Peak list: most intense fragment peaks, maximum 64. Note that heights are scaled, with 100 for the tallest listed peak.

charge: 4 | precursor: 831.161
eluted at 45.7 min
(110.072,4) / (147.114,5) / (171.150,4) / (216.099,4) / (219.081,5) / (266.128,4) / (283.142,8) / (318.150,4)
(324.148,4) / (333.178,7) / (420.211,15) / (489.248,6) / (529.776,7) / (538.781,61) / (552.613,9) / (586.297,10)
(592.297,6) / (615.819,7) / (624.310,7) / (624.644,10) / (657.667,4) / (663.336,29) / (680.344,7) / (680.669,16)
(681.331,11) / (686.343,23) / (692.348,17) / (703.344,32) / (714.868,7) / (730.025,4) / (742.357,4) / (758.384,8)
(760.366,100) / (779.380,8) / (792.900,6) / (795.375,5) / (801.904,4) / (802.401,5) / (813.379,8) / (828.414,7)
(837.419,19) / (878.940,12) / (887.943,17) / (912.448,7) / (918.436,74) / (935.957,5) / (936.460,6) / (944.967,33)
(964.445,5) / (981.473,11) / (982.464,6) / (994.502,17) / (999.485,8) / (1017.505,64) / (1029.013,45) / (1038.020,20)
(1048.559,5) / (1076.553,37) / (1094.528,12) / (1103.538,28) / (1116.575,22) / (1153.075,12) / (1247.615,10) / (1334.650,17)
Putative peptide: HQELRDPTVPGPTSSATNVSMVVSAGPWSGEK (0.99)
Molecular formula: C142H225N41O49S | Intensity explained: 84% | Bonds covered: 21 of 31 | Taxon: Homo sapiens | Neutral mass: 3320.615 Da | Order taken from the database: H1-Q2, E3-D6, P7-T8, P10-G11, P12-T13, S24-A25, P27-W28, G30-E31
Peaks accounted for:
147.11 → y1
333.18 → y3
420.21 → y4
703.34 → y6
760.37 → y7
918.44 → y9
1017.51 → y10
1116.58 → y11
1247.62 → y12
624.31 → y12 2+
1334.65 → y13
266.13 → b2
779.38 → b6
489.25 → b8 2+
1076.55 → b9
538.78 → b9 2+
615.82 → b11 2+
714.87 → b13 2+
758.38 → b14 2+
801.90 → b15 2+
837.42 → b16 2+
887.94 → b17 2+
592.30 → b17 3+
944.97 → b18 2+
994.50 → b19 2+
663.34 → b19 3+
1038.02 → b20 2+
692.35 → b20 3+
1103.54 → b21 2+
1153.08 → b22 2+
742.36 → y7-H2O
529.78 → b9-H2O 2+
792.90 → b15-H2O 2+
828.41 → b16-H2O 2+
878.94 → b17-H2O 2+
935.96 → b18-H2O 2+
936.46 → b18-NH3 2+
1029.01 → b20-H2O 2+
1094.53 → b21-H2O 2+
1048.56 → a9
216.10 → int TN
219.08 → int SM
318.15 → int VSM
110.07 → Imm-H
802.40 → b15 2+ isotope

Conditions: In terms of species, the sample is from Homo sapiens. Proteins were proteolysed with trypsin. Note that fragmentation was by HCD.